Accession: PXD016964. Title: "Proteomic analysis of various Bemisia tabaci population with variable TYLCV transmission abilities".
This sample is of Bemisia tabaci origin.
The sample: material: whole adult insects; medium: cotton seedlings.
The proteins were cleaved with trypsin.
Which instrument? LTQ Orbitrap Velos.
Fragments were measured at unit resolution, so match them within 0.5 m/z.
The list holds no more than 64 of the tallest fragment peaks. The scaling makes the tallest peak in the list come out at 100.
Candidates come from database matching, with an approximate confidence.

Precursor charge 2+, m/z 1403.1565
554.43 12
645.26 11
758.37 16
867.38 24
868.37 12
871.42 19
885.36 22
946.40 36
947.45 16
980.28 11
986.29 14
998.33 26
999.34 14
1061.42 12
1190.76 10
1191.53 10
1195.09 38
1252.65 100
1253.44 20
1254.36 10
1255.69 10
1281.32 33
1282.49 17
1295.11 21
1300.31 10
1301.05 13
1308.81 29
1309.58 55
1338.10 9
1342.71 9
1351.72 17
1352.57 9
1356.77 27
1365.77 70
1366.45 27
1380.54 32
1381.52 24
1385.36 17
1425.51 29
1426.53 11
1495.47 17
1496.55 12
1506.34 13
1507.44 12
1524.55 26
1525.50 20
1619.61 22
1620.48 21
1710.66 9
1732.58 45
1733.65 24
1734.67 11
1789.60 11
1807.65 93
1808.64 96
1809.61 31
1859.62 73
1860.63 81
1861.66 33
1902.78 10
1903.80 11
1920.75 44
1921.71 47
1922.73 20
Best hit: MYIQFSDLPSKDVGYDGSTFHDLLG
Assignment confidence: 0.99
Modified residues: none
Chemical formula: C127H185N29O41S
Monoisotopic mass: 2804.3003 Da
Cleavages seen: 11 of 24
Observed mass: 2804.298 Da
Fragment assignments: 946.40 [y9] | 1061.42 [y10] | 1281.32 [y12] | 1380.54 [y13] | 1495.47 [y14] | 1710.66 [y16] | 1807.65 [y17] | 1920.75 [y18] | 885.36 [b7] | 998.33 [b8] | 1425.51 [b12] | 1524.55 [b13] | 1859.62 [b16] | 1195.09 [b21 2+] | 1252.65 [b22 2+] | 1365.77 [b24 2+] | 1902.78 [y18-H2O] | 980.28 [b8-H2O] | 947.45 [y9 M+1] | 999.34 [b8 M+1] | 1381.52 [y13 M+1] | 1426.53 [b12 M+1] | 1496.55 [y14 M+1] | 1525.50 [b13 M+1] | 1808.64 [y17 M+1] | 1860.63 [b16 M+1] | 1903.80 [y18-H2O M+1] | 1921.71 [y18 M+1]